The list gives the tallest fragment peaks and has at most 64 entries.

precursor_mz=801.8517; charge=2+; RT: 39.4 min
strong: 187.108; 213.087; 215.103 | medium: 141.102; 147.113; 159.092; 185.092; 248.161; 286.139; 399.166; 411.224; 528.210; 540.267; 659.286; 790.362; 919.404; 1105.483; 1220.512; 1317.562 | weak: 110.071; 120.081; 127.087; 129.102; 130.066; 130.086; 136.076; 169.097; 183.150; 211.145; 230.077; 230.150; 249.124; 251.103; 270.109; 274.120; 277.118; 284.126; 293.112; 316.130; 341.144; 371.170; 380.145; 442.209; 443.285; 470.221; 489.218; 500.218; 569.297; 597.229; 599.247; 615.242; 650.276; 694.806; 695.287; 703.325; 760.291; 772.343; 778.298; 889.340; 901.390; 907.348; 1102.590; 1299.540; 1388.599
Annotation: 147.113 is y1 +K; 248.161 is y2 +T; 411.224 is y3 +Y; 540.267 is y4 +E; 703.325 is y5 +Y; 790.362 is y6 +S; 919.404 is y7 +E; 1105.483 is y8 +W; 1220.512 is y9 +D; 1317.562 is y10 +P; 659.286 is y10²⁺; 1388.599 is y11 +A; 694.806 is y11²⁺; 215.103 is b2 +DV; 286.139 is b3 +A; 129.102 is y1-H2O; 130.086 is y1-NH3; 230.150 is y2-H2O; 901.390 is y7-H2O; 650.276 is y10-H2O²⁺; 187.108 is a2; 141.102 is int AP-CO; 169.097 is int AP; 185.092 is int PD-CO; 213.087 is int PD; 251.103 is int SY; 284.126 is int APD; 293.112 is int YE; 316.130 is int WE; 380.145 is int ESY; 399.166 is int PDW; 528.210 is int PDWE; 615.242 is int PDWES; 136.076 is immonium Y; 159.092 is immonium W
Sequence: DVAPDWESYEYTK
Estimated probability: 0.99
Mods: none
Chemical formula: C73H99N15O26
Matched intensity: 86%
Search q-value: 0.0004
Source protein: Elongation factor 1-gamma 2 (TEF4, P36008)
Protein's organism: Saccharomyces cerevisiae
Observed mass: 1601.689 Da
Order not shown by the fragments: D1-V2

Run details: Taxonomy: Saccharomyces cerevisiae. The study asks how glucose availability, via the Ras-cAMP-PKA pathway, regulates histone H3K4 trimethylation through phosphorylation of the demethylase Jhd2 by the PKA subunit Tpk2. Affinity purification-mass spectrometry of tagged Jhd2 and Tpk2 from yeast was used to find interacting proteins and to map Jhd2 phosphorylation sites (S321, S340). Experimental condition: material: affinity-purified protein complexes from cell lysate; medium: YPD rich medium; time: grown to OD600 1.0; extract: anti-FLAG or IgG bead affinity purification, on-bead trypsin digest. The digestion used trypsin. Mass spectrometer: Q Exactive HF. Fragmentation method: HCD.